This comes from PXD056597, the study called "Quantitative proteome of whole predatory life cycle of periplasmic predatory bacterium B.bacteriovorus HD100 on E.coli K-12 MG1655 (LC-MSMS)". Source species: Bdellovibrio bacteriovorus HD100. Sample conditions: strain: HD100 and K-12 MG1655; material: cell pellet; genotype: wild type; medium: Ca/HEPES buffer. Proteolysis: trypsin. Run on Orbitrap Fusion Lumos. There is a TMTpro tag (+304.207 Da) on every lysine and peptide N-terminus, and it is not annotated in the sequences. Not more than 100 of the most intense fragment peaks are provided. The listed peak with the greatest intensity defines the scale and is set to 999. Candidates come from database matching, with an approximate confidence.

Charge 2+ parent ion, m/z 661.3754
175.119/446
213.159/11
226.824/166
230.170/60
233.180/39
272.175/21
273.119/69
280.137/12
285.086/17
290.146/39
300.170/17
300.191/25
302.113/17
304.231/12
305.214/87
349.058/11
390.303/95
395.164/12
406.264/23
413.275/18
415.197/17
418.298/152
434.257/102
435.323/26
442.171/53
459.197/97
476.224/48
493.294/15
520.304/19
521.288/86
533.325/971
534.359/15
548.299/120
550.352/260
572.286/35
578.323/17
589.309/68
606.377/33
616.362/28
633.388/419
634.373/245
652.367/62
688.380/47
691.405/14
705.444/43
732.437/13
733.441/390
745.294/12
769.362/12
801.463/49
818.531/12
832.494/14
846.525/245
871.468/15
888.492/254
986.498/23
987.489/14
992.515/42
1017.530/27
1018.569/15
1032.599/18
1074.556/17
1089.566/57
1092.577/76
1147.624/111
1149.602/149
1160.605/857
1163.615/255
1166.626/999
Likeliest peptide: ESLVLWDR (prob. 0.99)
Modified residues: only the fixed ones
Chemical formula: C54[13C]7H97N13[15N]2O17
Mass error: +0.0 ppm
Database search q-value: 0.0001
Source protein: Peptidase M48 domain-containing protein (Bd2068, Q6MLE4)
Residues: 219-226
Neutral mass: 1320.736 Da
Stretches of unproven order: none
Fragment ions:
175.119: y1
273.119: y2-NH3
290.146: y2
300.191: internal SLV
305.214: tag ion
406.264: a1
413.275: internal SLVL
415.197: internal LWD
434.257: b1
459.197: y3-NH3
476.224: y3
493.294: a2
521.288: b2
572.286: y4-NH3
589.309: y4
606.377: a3
616.362: b3-H2O
634.373: b3
652.367: parent-H2O²⁺
688.380: y5
705.444: a4
733.441: b4
801.463: y6
818.531: a5
846.525: b5
871.468: y7-NH3
888.492: y7
1032.599: b6
1147.624: b7